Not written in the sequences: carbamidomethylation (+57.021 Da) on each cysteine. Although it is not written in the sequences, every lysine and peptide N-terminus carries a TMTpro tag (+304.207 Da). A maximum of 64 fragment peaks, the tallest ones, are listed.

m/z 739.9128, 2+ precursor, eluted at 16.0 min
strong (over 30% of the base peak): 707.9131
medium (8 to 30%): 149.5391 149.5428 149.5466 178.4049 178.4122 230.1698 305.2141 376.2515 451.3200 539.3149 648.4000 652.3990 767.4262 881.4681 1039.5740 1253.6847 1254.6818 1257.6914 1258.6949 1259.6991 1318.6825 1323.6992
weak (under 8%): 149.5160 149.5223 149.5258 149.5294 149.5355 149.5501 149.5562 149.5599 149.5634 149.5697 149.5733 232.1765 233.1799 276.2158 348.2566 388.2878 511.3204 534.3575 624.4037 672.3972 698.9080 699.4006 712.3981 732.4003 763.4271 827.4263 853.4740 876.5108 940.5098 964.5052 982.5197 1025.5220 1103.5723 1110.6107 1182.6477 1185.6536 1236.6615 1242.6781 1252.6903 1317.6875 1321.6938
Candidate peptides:
1. TFVDNM(ox)K | 0.90
Elemental formula: C53[13C]14H109N11[15N]4O19S | Theoretical neutral mass: 1477.8096 Da | Error: +1.0 ppm | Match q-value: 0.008 | From protein: Alpha-N-acetylneuraminide alpha-2,8-sialyltransferase (ST8SIA1, Q92185) | Organism: Homo sapiens | Neutral mass: 1477.811 Da
Fragment annotation: 305.2141: tag ion, 451.3200: y1, 534.3575: y2-CH4SO, 624.4037: a3, 648.4000: y3-CH4SO, 652.3990: b3, 707.9131: prec-CH4SO++, 712.3981: y3, 763.4271: y4-CH4SO, 767.4262: b4, 827.4263: y4, 853.4740: a5, 881.4681: b5, 964.5052: b6-CH4SO

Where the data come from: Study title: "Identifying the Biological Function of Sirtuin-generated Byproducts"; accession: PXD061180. Sample: Homo sapiens. Conditions of this sample: strain: HCT116; material: cell lysate; extract: soluble fraction after 48-58 °C heat gradient; multiplexed treatments: water control, O-acetyl-ADP-ribose, ADP-ribose, nicotinamide, NAD, AMP (1 mM each). Enzymatic digestion was performed using trypsin. The instrument in this experiment was Orbitrap Fusion Lumos; ions were fragmented by HCD.